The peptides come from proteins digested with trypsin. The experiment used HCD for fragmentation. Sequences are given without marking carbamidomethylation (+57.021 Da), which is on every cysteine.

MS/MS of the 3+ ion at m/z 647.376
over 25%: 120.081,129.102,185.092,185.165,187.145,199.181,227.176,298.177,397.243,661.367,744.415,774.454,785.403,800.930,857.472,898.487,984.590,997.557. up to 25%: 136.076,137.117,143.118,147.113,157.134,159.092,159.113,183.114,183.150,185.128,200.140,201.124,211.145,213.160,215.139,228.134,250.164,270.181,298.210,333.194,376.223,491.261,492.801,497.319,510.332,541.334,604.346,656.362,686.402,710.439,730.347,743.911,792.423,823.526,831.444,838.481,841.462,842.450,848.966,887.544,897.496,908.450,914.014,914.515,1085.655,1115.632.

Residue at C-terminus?
Lysine (K).

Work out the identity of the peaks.
y1 +K 147.113; y2 +W 333.194; y4 +GT 491.261; y5 +L 604.346; y6 +G 661.367; y7 +L 774.454; y8 +I 887.544; y9 +P 984.590; y9^2 492.801; y10 +M 1115.632; y13^2 +GAK 686.402; y14^2 +N[Deamidated] 743.911; y15^2 +N 800.930; y16^2 +L 857.472; y17^2 +L 914.014; b2 +LL 227.176; b17^2 897.496; y1-H2O 129.102; y15-NH3^2 792.423; y16-NH3^2 848.966; a2 199.181; internal GLG 228.134; W immonium 159.092; y14^2+i 744.415; y17^2+i 914.515

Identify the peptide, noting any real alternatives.
LLLNN[Deamidated]GAKMPILGLGTWK, probability 98%